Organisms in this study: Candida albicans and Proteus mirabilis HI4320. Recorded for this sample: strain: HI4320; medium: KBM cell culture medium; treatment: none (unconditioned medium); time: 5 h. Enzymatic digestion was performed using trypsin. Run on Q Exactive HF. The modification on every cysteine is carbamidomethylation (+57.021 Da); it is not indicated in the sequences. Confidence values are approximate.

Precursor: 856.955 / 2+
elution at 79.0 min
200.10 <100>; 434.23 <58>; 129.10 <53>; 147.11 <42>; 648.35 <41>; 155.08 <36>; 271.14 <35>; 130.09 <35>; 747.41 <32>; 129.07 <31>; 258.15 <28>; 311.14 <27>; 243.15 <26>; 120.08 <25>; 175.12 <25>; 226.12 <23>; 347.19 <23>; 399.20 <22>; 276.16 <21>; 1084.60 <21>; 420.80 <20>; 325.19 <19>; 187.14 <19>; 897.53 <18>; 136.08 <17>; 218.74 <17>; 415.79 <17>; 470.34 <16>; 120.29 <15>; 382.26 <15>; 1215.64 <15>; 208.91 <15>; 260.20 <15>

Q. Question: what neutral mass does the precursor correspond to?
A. 1711.895 Da, found by subtracting 1.00728 from the m/z and multiplying the difference by 2.

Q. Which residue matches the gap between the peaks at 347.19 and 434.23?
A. With a residue mass of 87.03, serine (S) matches the gap of 87.04.

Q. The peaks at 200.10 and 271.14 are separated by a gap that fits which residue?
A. Taking the difference yields 71.04, in agreement with alanine (A), residue mass 71.04.

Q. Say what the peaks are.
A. [(147.11, "y1"), (276.16, "y2"), (347.19, "y3"), (434.23, "y4"), (648.35, "y6"), (747.41, "y7"), (1084.60, "y10"), (1215.64, "y11"), (129.07, "b2"), (200.10, "b3"), (271.14, "b4"), (399.20, "b5"), (129.10, "y1-18"), (130.09, "y1-17"), (258.15, "y2-18"), (243.15, "a4")]

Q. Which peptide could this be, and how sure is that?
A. AGAAQVMSHIVTLSAEK [99%]

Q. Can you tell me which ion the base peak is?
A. It is b3 at m/z 200.10: the first 3 residues (AGA), charge 1+.

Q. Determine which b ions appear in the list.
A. b2, b3, b4 and b5.

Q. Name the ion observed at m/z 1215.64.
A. The signal at m/z 1215.64 is annotated y11: the last 11 residues (MSHIVTLSAEK), charge 1+.

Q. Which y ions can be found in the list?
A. y1, y2, y3, y4, y6, y7, y10 and y11.